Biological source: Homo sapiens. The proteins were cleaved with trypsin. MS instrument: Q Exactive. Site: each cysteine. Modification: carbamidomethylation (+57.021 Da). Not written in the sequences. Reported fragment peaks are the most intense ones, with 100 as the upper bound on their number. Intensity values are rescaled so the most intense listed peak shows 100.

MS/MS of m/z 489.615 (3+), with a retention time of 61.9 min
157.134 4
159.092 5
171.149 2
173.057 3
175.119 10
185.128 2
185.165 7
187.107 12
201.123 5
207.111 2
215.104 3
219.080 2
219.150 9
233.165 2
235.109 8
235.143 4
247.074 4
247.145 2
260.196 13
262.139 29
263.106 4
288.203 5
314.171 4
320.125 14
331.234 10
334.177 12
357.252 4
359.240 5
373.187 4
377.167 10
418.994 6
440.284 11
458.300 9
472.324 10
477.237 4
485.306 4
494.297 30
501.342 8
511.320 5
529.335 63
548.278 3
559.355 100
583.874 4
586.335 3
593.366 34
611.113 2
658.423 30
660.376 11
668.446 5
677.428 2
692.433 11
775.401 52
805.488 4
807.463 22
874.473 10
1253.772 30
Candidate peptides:
  K[Dimethyl]TVTAMDVVYALK (confidence 90%)
Mods: dimethylation on K1; Chemical formula: C67H115N15O19S; Calculated monoisotopic mass: 1465.8214 Da; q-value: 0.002; Organism: Homo sapiens; Residues whose order the peaks leave open: K1-V3, L12-K13
Peaks accounted for: int. AL-CO 157.13, int. AL 185.13, int. DV-CO 187.11, int. TV 201.12, int. YA-CO 207.11, int. DV 215.10, int. MD-CO 219.08, int. YA 235.11, int. MD 247.07, y_2 260.20, int. DVV 314.17, y_3 331.23, int. VYA 334.18, b_3 357.25, b_4-H2O 440.28, b_4 458.30, int. DVVY 477.24, y_4 494.30, a_5 501.34, b_5-H2O 511.32, b_5 529.34, y_5 593.37, b_6 660.38, y_6 692.43, b_7 775.40, y_7 807.46, b_8 874.47